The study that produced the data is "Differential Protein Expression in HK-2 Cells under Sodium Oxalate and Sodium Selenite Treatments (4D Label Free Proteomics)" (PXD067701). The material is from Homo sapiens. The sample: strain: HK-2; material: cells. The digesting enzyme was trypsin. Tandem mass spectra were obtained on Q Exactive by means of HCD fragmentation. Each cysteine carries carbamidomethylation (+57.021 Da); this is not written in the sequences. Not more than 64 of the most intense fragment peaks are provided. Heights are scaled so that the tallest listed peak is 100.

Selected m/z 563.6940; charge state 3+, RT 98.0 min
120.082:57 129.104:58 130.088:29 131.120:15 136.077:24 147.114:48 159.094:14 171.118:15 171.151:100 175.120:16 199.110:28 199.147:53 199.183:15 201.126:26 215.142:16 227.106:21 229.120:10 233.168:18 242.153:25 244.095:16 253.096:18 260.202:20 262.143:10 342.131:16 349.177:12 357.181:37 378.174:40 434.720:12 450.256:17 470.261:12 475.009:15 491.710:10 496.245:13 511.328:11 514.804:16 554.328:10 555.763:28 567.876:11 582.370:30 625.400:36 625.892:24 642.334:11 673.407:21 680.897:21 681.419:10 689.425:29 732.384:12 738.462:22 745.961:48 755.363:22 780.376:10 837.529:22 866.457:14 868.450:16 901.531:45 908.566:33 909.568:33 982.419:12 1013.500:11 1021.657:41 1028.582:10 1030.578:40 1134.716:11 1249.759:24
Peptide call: VVLQDILAVRPPQIK - very high
Molecular formula: C78H137N21O20
Error: +15.0 ppm
From protein: Chromatin assembly factor 1 subunit A (CHAF1A, Q13111)
Position in protein: 240-254
Species: Homo sapiens
Measured neutral mass: 1688.060 Da
Termini: one end was not made by the enzyme
Assigned peaks:
147.114: y1
260.202: y2
582.370: y5
738.462: y6
837.529: y7
908.566: y8
1021.657: y9
511.328: y9 2+
1134.716: y10
567.876: y10 2+
1249.759: y11
625.400: y11 2+
689.425: y12 2+
745.961: y13 2+
199.147: b2
129.104: y1-H2O
130.088: y1-NH3
680.897: y12-NH3 2+
171.151: a2
357.181: LQD internal
470.261: LQDI internal
909.568: y8 M+1